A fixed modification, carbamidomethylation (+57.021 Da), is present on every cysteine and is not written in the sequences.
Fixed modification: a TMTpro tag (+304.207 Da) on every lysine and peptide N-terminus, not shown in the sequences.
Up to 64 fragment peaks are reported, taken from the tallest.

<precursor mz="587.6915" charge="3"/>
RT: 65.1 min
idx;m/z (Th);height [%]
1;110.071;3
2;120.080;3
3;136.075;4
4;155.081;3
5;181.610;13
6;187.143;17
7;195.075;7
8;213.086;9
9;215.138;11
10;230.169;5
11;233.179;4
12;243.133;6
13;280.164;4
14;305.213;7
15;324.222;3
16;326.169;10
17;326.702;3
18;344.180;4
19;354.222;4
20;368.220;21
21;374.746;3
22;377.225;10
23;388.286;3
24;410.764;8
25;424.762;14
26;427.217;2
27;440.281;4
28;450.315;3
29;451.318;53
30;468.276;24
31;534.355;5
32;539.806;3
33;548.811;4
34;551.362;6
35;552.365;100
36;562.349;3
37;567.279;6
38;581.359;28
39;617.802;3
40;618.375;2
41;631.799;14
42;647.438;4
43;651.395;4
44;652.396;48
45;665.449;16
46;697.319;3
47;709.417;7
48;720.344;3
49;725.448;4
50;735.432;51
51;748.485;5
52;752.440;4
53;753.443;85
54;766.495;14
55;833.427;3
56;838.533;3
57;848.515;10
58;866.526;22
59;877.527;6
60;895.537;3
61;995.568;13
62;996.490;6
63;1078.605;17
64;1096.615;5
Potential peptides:
1. YLATLETLTK	99%
PTMs: only the fixed ones
Theoretical neutral mass: 1760.0581 Da
Intensity explained: 76%
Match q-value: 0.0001
Taxon: Homo sapiens
Observed mass: 1760.053 Da
Residues the ladder does not order: none
Peak identities: 136.075 imm Y, 187.143 int(TL-CO), 215.138 int(TL), 243.133 int(LE), 305.213 cleaved tag, 324.222 y3-H2O^2, 326.169 int(TLE-H2O), 344.180 int(TLE), 374.746 y4-H2O^2, 440.281 a1, 451.318 y1, 468.276 b1, 534.355 y2-H2O, 552.365 y2, 581.359 b2, 647.438 y3-H2O, 652.396 b3, 665.449 y3, 725.448 a4, 735.432 b4-H2O, 748.485 y4-H2O, 753.443 b4, 766.495 y4, 838.533 a5, 848.515 b5-H2O, 866.526 b5, 877.527 y5-H2O, 895.537 y5, 995.568 b6, 1078.605 b7-H2O, 1096.615 b7

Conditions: Organism: Homo sapiens. The sample: material: Merkel cell carcinoma cells. The digesting enzyme was trypsin. Fragmentation: HCD; instrument: Orbitrap Eclipse.